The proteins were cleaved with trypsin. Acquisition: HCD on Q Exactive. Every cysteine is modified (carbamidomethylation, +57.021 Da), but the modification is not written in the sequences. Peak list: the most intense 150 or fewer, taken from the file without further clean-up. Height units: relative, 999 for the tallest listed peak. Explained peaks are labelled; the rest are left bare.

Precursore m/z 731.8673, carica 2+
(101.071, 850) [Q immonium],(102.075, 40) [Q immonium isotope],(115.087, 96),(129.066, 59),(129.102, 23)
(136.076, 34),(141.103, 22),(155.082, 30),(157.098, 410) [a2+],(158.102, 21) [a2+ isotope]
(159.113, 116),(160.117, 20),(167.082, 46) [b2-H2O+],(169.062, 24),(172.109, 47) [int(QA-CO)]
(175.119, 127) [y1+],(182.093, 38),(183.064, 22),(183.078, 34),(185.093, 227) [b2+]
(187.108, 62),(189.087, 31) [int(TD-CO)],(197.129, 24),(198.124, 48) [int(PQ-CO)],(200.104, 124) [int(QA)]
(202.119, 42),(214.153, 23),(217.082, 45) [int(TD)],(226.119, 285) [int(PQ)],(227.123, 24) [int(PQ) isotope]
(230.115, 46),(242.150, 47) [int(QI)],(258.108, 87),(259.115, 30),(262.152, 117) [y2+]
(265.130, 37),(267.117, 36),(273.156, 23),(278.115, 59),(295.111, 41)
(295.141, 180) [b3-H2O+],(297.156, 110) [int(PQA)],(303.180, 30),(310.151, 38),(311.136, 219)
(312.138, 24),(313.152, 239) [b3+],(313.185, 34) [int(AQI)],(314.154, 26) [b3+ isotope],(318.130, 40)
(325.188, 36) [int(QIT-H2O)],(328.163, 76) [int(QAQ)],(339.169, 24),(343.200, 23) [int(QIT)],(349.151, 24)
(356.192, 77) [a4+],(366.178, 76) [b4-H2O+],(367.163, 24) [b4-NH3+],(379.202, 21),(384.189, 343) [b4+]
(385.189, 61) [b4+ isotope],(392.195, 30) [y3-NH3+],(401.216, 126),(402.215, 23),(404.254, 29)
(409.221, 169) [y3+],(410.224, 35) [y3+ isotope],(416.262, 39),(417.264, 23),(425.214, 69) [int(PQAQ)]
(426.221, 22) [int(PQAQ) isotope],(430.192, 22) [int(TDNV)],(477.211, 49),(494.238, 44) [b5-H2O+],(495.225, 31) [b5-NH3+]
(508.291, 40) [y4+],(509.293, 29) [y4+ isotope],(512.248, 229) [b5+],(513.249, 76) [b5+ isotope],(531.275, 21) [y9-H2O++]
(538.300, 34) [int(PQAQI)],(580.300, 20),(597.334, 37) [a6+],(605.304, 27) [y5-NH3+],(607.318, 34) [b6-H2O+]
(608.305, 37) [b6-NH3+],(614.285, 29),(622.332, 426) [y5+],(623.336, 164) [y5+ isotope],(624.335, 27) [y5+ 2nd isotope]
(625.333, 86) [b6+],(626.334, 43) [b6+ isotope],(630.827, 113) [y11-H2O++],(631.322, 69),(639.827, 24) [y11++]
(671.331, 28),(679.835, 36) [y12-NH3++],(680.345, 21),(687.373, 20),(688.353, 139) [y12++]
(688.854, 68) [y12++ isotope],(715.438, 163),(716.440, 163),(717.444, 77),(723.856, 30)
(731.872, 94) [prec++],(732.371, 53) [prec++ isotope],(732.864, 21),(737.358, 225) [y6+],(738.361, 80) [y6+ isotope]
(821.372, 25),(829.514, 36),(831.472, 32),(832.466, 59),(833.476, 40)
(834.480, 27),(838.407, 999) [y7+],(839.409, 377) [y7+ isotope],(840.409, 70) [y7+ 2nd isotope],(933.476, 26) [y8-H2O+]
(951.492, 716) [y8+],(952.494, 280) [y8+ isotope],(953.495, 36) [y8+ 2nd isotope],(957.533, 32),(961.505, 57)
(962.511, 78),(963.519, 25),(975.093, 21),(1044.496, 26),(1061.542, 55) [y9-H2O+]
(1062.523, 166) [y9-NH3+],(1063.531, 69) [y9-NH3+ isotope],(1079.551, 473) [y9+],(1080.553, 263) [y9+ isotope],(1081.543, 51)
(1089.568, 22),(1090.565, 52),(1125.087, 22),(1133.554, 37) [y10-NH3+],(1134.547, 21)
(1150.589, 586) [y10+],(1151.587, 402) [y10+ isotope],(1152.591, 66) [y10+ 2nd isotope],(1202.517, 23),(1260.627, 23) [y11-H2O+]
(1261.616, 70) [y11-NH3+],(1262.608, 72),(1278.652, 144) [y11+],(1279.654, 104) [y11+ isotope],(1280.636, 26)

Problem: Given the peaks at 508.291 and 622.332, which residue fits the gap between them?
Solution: The two peaks differ by 114.041; this matches asparagine (N), residue mass 114.043.

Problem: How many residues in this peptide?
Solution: Peptide length = 13 residues.

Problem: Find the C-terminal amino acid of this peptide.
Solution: It is arginine (R).

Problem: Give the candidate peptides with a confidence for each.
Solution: SPQAQITDNVFSR
Certainty: 99%